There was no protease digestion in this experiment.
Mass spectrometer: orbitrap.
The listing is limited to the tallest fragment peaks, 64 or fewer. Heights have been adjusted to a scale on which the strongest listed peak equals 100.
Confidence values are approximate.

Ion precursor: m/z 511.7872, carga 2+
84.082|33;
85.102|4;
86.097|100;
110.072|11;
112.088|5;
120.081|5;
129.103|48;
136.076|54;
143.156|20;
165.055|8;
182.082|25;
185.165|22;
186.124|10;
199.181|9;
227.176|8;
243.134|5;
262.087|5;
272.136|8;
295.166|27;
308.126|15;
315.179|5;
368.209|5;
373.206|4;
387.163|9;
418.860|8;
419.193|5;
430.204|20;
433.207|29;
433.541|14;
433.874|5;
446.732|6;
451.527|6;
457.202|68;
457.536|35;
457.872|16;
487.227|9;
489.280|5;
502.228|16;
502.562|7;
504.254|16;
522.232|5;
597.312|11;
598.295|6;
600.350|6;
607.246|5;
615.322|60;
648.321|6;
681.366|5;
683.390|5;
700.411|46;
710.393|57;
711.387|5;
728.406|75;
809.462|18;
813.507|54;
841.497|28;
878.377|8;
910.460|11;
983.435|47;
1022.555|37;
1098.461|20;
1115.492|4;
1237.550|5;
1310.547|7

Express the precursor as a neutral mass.
It is 1021.560 Da, since (m/z − 1.00728) × 2 gives that value.

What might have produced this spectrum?
RTGDGKILY (high)

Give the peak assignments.
84.082 [immonium K-NH3] | 86.097 [immonium L/I] | 112.088 [immonium R-NH3] | 136.076 [immonium Y] | 182.082 [y1+] | 295.166 [y2+] | 315.179 [b3+] | 430.204 [b4+] | 487.227 [b5+] | 597.312 [b6-H2O+] | 598.295 [b6-NH3+] | 615.322 [b6+] | 700.411 [a7+] | 710.393 [b7-H2O+] | 711.387 [b7-NH3+] | 728.406 [b7+] | 841.497 [b8+]

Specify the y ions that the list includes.
y1 and y2.